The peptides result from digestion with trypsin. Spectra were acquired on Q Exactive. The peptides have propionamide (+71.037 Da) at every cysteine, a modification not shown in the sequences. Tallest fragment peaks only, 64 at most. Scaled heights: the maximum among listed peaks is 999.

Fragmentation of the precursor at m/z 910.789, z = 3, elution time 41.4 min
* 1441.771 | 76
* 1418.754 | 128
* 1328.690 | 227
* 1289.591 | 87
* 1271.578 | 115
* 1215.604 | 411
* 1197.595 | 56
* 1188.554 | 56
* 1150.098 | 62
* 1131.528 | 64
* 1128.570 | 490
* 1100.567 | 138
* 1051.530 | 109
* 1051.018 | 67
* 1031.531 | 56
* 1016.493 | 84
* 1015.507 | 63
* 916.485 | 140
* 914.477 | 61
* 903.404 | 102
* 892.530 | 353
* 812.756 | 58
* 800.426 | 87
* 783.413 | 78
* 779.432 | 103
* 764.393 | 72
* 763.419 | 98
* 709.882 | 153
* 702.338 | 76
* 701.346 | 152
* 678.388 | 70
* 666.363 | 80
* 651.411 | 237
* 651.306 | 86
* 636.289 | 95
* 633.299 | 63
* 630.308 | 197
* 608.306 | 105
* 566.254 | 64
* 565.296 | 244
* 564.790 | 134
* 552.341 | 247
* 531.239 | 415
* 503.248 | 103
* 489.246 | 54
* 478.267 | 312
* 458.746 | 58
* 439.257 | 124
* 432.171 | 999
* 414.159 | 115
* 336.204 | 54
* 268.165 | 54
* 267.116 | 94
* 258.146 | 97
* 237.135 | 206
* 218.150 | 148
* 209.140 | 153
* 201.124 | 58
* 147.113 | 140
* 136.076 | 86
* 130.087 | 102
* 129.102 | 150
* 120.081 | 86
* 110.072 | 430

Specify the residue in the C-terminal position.
K, lysine.

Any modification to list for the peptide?
No modification to report.

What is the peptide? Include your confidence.
MYHVVASDLDGTLLSPDHTLSPYAK
Certainty: very strong
Competing matches: nothing close

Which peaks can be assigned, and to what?
110.072 H immonium | 129.102 y(1)-H2O | 130.087 y(1)-NH3 | 136.076 Y immonium | 147.113 y(1) | 201.124 y(2)-NH3 | 209.140 int(HV-CO) | 218.150 y(2) | 237.135 int(HV) | 258.146 int(VAS) | 267.116 a(2) | 336.204 int(HVV) | 414.159 b(3)-H2O | 432.171 b(3) | 458.746 y(8)^2 | 478.267 y(4) | 503.248 a(4) | 531.239 b(4) | 564.790 y(10)^2 | 565.296 y(5) | 608.306 y(11)^2 | 630.308 b(5) | 636.289 b(12)-H2O^2 | 651.306 int(PDHTLS) | 678.388 y(6) | 701.346 b(6) | 779.432 y(7) | 800.426 y(15)^2 | 812.756 y(23)^3 | 903.404 b(8) | 914.477 y(17)^2 | 916.485 y(8) | 1015.507 y(19)^2 | 1016.493 b(9) | 1051.018 y(20)^2 | 1100.567 y(21)^2 | 1128.570 y(10) | 1131.528 b(10) | 1150.098 y(22)^2 | 1197.595 y(11)-H2O | 1215.604 y(11) | 1271.578 b(12)-H2O | 1289.591 b(12) | 1328.690 y(12) | 1441.771 y(13)